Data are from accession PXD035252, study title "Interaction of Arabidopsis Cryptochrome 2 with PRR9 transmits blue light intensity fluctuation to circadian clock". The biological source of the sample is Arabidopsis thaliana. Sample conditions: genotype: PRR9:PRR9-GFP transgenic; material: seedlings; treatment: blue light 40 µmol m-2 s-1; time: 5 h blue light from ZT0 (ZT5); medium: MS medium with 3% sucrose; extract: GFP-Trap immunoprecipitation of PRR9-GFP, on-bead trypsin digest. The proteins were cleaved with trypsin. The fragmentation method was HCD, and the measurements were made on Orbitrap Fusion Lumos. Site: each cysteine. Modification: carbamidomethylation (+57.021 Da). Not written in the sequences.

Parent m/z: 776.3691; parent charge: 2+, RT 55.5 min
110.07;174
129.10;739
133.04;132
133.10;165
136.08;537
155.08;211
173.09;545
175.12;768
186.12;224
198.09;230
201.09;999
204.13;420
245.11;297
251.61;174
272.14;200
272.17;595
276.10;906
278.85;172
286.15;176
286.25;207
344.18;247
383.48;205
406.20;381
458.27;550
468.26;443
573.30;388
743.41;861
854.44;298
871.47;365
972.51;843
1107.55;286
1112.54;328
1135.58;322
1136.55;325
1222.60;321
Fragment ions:
y1 +R	175.12
y2 +P	272.17
y4 +SV	458.27
y5 +D	573.30
y7 +GI	743.41
y8 +Q	871.47
y9 +T	972.51
y10 +Y	1135.58
y11 +S	1222.60
b2 +AE	201.09
y8-NH3	854.44
a2	173.09
immonium Y	136.08
Rank 1: AEESYTQGIDSVPR
Conf.: 99%
Elemental formula: C65H102N18O26
Mass error: +1.5 ppm
Bonds covered: 10 of 13